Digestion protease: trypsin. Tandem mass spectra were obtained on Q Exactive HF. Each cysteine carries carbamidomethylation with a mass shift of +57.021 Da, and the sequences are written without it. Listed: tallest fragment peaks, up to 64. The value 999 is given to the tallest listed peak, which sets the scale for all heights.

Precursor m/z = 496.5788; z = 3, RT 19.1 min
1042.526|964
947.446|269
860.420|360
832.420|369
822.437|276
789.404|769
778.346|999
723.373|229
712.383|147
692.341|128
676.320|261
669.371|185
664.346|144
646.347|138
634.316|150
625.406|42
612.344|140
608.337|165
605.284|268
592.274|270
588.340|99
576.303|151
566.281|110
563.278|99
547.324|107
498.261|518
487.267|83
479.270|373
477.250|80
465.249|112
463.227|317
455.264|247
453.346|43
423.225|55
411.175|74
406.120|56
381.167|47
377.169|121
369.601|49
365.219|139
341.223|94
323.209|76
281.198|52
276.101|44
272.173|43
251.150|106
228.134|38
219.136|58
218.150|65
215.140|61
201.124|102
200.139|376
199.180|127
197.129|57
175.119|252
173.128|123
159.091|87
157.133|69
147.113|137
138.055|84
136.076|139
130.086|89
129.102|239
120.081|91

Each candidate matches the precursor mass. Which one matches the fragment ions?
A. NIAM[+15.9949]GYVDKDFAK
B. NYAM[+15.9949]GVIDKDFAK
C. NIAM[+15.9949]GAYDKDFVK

Choice A (NIAM[+15.9949]GYVDKDFAK).

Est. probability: 99%
Ions assigned:
- y1, 147.113
- y2, 218.150
- y3, 365.219
- y5, 608.337
- y6, 723.373
- y7, 822.437
- y9, 1042.526
- b2, 228.134
- y1-18, 129.102
- y1-17, 130.086
- y2-17, 201.124
- a2, 200.139
- int. AM[+15.9949]G, 276.101
- Imm-F, 120.081
- Imm-Y, 136.076